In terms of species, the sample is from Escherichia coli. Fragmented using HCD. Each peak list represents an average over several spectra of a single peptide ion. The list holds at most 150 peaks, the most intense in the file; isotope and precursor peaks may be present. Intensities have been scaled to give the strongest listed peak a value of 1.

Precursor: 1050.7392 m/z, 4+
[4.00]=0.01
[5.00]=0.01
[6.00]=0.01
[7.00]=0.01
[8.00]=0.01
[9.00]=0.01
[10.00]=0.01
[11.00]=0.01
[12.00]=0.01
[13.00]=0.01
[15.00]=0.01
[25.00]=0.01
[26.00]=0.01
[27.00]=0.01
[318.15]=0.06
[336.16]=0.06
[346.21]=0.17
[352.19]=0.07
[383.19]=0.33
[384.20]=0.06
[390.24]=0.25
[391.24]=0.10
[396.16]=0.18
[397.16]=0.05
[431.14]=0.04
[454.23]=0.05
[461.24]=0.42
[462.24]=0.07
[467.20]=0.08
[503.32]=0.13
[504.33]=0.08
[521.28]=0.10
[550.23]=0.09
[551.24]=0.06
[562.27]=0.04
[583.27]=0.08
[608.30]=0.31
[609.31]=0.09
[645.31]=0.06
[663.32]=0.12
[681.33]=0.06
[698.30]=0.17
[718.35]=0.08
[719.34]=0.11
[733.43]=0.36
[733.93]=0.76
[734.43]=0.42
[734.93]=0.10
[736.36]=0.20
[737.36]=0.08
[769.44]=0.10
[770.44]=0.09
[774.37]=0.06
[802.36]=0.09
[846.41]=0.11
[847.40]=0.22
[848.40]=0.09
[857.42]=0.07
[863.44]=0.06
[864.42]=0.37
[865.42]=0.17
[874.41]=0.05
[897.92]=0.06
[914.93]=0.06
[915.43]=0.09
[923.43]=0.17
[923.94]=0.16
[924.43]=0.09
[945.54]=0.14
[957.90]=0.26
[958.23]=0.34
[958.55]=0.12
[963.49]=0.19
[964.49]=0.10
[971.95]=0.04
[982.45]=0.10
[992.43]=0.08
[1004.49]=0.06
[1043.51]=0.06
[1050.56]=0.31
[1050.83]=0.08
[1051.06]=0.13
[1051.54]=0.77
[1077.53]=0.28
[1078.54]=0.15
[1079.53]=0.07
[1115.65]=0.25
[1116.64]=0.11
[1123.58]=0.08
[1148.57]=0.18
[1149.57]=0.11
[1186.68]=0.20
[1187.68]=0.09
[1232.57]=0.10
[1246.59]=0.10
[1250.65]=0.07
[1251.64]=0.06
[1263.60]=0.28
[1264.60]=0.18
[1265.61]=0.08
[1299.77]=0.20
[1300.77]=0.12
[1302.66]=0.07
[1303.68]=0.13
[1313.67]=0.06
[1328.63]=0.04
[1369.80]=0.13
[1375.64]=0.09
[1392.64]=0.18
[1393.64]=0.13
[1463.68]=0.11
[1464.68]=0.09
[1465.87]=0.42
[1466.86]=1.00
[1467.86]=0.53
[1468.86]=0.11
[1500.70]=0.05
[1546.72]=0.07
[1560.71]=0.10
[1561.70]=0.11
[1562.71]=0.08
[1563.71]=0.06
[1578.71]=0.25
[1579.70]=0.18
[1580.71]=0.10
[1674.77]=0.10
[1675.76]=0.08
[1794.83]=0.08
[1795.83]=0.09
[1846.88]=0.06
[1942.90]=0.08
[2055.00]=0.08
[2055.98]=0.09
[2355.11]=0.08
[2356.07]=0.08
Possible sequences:
- TMYATLEEAIDAAREEFLADNPGIDAEDANVQQFN[Deamidated]AQK (secure, 99%)
Molecular formula: C180H275N47O67S | Monoisotopic mass: 4198.9277 Da | Share of listed intensity explained: 41% | Bond coverage: 17 of 37 | Protein: Acidic protein MsyB (msyB, P25738) | Protein's organism: Escherichia coli
Fragment annotation: 318.15 = internal YAT-H2O, 336.16 = internal YAT, 346.21 = y3+, 383.19 = internal PGID, 384.20 = internal PGID isotope, 396.16 = b3+, 397.16 = b3+ isotope, 431.14 = internal DAED, 454.23 = internal PGIDA, 461.24 = y4+, 462.24 = y4+ isotope, 467.20 = b4+, 550.23 = b5-H2O+, 551.24 = b5-H2O+ isotope, 562.27 = internal REEF, 583.27 = internal PGIDAE, 608.30 = y5+, 609.31 = y5+ isotope, 663.32 = b6-H2O+, 681.33 = b6+, 719.34 = y6-NH3+, 736.36 = y6+, 737.36 = y6+ isotope, 847.40 = y7-NH3+, 848.40 = y7-NH3+ isotope, 864.42 = y7+, 865.42 = y7+ isotope, 897.92 = b16++, 914.93 = y17-NH3++, 915.43 = y17-NH3++ isotope, 923.43 = y17++, 923.94 = y17++ isotope, 924.43 = y17++ 2nd isotope, 963.49 = y8+, 964.49 = y8+ isotope, 971.95 = y18-NH3++, 992.43 = b9-H2O+, 1077.53 = y9+, 1078.54 = y9+ isotope, 1079.53 = y9+ 2nd isotope, 1148.57 = y10+, 1149.57 = y10+ isotope, 1263.60 = y11+, 1264.60 = y11+ isotope, 1265.61 = y11+ 2nd isotope, 1392.64 = y12+, 1393.64 = y12+ isotope, 1463.68 = y13+, 1464.68 = y13+ isotope, 1578.71 = y14+, 1579.70 = y14+ isotope, 1580.71 = y14+ 2nd isotope, 1674.77 = y15-NH3+, 1675.76 = y15-NH3+ isotope, 1794.83 = b16+, 1795.83 = b16+ isotope, 1942.90 = y18-NH3+